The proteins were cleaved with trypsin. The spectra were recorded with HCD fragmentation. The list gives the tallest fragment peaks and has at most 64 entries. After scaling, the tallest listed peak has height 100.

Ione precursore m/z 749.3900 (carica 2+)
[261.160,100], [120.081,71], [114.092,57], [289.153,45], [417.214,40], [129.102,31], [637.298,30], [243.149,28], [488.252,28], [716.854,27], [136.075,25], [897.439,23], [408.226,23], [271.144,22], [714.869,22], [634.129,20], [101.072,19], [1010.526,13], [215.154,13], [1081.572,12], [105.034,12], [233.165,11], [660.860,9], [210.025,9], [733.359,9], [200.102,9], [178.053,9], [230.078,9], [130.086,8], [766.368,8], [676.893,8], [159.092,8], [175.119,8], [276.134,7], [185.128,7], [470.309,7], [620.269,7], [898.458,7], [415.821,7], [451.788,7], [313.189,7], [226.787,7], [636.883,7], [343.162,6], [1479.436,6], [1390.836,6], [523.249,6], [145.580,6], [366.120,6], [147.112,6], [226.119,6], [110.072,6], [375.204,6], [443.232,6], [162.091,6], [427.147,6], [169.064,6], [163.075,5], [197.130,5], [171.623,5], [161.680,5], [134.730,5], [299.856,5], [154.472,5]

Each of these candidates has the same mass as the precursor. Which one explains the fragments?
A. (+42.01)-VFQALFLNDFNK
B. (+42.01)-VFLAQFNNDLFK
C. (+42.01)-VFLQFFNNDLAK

Option A. b and y ions with a match: 11 for A, 3 for B and 2 for C.

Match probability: 99%
Ions assigned:
- y1+, 147.11
- y2+, 261.16
- y3+, 408.23
- y4+, 523.25
- y5+, 637.30
- y7+, 897.44
- y8+, 1010.53
- y9+, 1081.57
- b2+, 289.15
- b3+, 417.21
- b4+, 488.25
- y1-H2O+, 129.10
- y1-NH3+, 130.09
- y5-NH3+, 620.27
- y6-NH3+, 733.36
- b2-H2O+, 271.14
- a1+, 114.09
- int AL, 185.13
- int QA, 200.10
- int ND, 230.08
- int FQ, 276.13
- int QAL, 313.19
- int LND, 343.16
- int FLN, 375.20
- Imm-Q, 101.07
- Imm-F, 120.08